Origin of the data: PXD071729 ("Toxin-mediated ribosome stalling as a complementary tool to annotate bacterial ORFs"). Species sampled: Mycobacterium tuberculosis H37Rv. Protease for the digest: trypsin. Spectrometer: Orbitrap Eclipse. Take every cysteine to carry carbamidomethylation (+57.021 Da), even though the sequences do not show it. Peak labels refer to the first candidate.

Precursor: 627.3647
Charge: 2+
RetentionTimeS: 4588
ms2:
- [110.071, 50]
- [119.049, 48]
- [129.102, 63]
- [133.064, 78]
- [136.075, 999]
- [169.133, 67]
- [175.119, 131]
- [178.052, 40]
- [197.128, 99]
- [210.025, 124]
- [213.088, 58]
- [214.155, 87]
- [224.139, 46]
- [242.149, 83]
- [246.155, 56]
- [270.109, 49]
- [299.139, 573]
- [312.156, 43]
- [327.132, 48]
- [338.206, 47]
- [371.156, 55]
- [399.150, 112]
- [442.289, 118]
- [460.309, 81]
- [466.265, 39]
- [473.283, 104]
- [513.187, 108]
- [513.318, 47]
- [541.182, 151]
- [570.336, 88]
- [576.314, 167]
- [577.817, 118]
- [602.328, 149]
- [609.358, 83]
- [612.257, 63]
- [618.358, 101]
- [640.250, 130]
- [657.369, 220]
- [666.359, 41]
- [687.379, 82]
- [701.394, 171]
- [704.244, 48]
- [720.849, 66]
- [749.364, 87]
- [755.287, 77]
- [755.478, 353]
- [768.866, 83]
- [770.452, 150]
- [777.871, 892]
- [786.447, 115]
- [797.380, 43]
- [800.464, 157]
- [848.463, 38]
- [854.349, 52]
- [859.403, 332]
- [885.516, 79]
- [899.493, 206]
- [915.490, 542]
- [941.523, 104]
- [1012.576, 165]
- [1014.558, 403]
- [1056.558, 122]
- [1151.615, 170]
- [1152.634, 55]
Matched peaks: 657.369 y7, 899.493 y9, 1012.576 y10, 770.452 y8, 175.119 y1, 618.358 p-H2O++, 570.336 y6, 214.155 a2, 242.149 b2, 246.155 y2, 338.206 b3-NH3, 513.318 y5, 224.139 b2-H2O, 466.265 b4-H2O
Leading candidate: QLIELSGAPVAR (confidence 0.99)
Modifications: none | Elemental formula: C55H96N16O17 | Calculated mass: 1252.7139 Da | Mass error: +0.7 ppm | Share of listed intensity explained: 16% | Bond coverage: 8 of 11 | Protein: Possible D-xylulose kinase XylB (Xylulokinase) (Xylulose kinase) (xylB, I6Y4K0) | Taxon: Mycobacterium tuberculosis | Neutral mass: 1252.715 Da | Residues whose order the peaks leave open: Q1-L2, A8-V10
Likely co-fragmented peptide: YYGGCEHVDVVENLAR [z=3] - 327.132 b2, 473.283 y4, 602.328 y5, 701.394 y6, 800.464 y7, 915.490 y8, 1014.558 y9, 1151.615 y10